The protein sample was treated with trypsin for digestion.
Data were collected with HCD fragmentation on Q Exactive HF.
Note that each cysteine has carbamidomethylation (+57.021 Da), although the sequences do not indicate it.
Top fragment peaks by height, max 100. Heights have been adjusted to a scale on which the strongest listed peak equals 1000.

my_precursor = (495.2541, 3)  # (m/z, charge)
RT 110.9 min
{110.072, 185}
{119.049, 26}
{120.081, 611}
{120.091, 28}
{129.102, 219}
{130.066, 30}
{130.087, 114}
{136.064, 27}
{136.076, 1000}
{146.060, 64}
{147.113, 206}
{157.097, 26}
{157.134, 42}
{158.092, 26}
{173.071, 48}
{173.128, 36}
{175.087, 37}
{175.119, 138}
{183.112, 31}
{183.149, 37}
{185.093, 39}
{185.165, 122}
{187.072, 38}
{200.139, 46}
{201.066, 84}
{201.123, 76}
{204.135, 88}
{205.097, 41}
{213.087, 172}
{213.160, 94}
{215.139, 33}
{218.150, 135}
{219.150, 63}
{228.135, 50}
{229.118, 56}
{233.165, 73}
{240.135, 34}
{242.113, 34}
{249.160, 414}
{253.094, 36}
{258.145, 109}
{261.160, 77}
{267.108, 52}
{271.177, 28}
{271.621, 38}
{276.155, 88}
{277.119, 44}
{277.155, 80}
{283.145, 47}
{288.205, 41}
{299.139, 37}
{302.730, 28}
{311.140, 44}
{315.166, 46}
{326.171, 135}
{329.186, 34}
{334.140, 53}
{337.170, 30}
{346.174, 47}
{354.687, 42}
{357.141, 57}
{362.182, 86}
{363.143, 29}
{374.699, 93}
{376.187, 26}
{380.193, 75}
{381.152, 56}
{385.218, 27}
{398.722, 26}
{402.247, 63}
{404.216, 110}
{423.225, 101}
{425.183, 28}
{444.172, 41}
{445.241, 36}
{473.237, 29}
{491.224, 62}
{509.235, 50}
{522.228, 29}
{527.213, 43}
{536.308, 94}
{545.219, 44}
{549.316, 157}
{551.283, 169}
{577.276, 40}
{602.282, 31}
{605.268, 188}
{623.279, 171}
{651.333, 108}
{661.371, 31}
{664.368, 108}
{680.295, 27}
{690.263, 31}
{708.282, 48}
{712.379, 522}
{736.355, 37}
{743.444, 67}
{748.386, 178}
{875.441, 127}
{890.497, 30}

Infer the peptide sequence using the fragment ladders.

Given a precursor m/z of 495.2541 and a charge of 3+, the neutral mass equals 1482.740 Da.

y ions, from the C-terminus, starting at water plus a proton (19.018):
y1 147.113: +128.095 = K
y2 276.155: +129.042 = E
y3 423.225: +147.070 = F
y4 536.308: +113.083 = L/I
y5 651.333: +115.025 = D
y6 748.386: +97.053 = P
The last y ion falls 735.36 short of MH+, which corresponds to residues not identified by this step

Reading from the N-terminal end, the b series starts at a proton (1.007):
b ion 380.193: +379.186 = residues not identified by this step
b ion 509.235: +129.042 = E
b ion 623.279: +114.044 = N

b 623.279 plus y 748.386 differs from the neutral mass plus two protons by 113.09 = L/I

So far the sequence reads <379.186>ENLPDLFEK, with masses in place of the unread parts. Mass does not tell L from I, so L stands for either.

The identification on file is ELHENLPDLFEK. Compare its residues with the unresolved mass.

379.186 = ELH (calculated 379.186)
The peptide's calculated mass is 1482.735 Da.

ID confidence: near certain, 99%
Fragment matches: imm(H) (110.072), imm(F) (120.081), y1-H2O+ (129.102), y2-NH3++ (130.066), y1-NH3+ (130.087), y1+ (147.113), a2+ (215.139), y2-H2O+ (258.145), y2+ (276.155), y5++ (326.171), b3-H2O+ (362.182), int HEN-H2O (363.143), y6++ (374.699), int DLF (376.187), b3+ (380.193), int HEN (381.152), y3+ (423.225), int PDLF (473.237), b4-H2O+ (491.224), b4+ (509.235), y4+ (536.308), int PDLFE (602.282), b5-H2O+ (605.268), b5+ (623.279), y5+ (651.333), y6+ (748.386)